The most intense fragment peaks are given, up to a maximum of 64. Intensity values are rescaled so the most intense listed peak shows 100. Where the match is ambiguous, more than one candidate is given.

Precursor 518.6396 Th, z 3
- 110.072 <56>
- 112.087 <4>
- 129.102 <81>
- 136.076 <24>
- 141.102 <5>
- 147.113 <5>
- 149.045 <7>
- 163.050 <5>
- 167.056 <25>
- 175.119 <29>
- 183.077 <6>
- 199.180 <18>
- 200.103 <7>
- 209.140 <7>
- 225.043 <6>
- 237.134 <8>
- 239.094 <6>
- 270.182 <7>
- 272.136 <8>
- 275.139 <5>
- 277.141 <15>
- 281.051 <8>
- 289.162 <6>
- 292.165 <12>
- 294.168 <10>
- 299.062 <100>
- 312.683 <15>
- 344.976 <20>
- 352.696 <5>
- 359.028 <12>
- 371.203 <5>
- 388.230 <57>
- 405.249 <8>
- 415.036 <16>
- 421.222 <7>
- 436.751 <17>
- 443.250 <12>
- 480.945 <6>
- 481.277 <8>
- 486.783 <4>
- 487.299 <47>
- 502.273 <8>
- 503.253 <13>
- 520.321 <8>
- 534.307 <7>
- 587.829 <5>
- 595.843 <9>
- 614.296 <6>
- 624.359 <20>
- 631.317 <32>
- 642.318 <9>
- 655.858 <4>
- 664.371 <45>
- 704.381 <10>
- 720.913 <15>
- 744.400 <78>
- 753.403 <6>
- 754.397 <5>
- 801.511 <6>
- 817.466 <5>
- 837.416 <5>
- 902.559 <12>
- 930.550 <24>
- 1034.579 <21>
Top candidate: LLHRPLAEHVVNR
Reliability: 0.99
Modifications: none
Formula: C69H116N24O17
Intensity explained: 41%
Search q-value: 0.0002
Interpreted peaks: 110.072 [imm H]; 112.087 [imm R-NH3]; 175.119 [y1]; 199.180 [a2]; 272.136 [y2-NH3]; 289.162 [y2]; 312.683 [y5^2]; 371.203 [y3-NH3]; 388.230 [y3]; 443.250 [y11^3]; 480.945 [y12^3]; 481.277 [y12^3 M+1]; 487.299 [y4]; 534.307 [b9^2]; 595.843 [y10^2]; 624.359 [y5]; 655.858 [y11-NH3^2]; 664.371 [y11^2]; 720.913 [y12^2]; 753.403 [y6]; 801.511 [b7]; 902.559 [a8]; 930.550 [b8]; 1034.579 [y9]

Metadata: Protein digestion was performed with trypsin. For these spectra the fragmentation method was HCD.